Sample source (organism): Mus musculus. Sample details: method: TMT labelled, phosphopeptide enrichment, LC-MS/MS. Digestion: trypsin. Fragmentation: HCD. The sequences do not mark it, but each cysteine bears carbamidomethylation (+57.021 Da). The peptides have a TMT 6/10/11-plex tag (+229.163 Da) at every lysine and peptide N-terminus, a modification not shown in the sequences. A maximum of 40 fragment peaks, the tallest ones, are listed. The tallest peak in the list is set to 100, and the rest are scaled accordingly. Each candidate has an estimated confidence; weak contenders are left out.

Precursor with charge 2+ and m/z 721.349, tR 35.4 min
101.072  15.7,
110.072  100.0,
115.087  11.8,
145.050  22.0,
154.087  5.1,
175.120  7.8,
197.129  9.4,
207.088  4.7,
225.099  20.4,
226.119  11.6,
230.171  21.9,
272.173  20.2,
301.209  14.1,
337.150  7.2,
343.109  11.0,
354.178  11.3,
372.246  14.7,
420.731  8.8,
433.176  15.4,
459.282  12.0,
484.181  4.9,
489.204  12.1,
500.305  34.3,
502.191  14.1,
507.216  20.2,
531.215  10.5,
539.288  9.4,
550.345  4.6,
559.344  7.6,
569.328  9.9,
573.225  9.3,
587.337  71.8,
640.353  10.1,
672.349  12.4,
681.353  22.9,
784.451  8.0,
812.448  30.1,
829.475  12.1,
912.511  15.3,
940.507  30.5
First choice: AAQSPQQHSSGD (confidence 0.99)
Modifications: only the fixed ones; Calculated mass: 1440.6796 Da; From protein: Monocarboxylate transporter 1 (Slc16a1, P53986); Protein positions: 474-485; Neutral mass: 1440.683 Da
Peak identities: 110.072 [imm. H], 587.337 [b4], 500.305 [b3], 940.507 [b7], 812.448 [b6], 230.171 [intact tag], 225.099 [internal HS], 101.072 [imm. Q], 912.511 [a7], 372.246 [b2], 301.209 [b1], 502.191 [y5], 226.119 [internal PQ], 354.178 [internal PQQ], 569.328 [b4-H2O], 539.288 [b8++], 784.451 [a6], 559.344 [a4], 484.181 [y5-H2O], 207.088 [internal HS-H2O]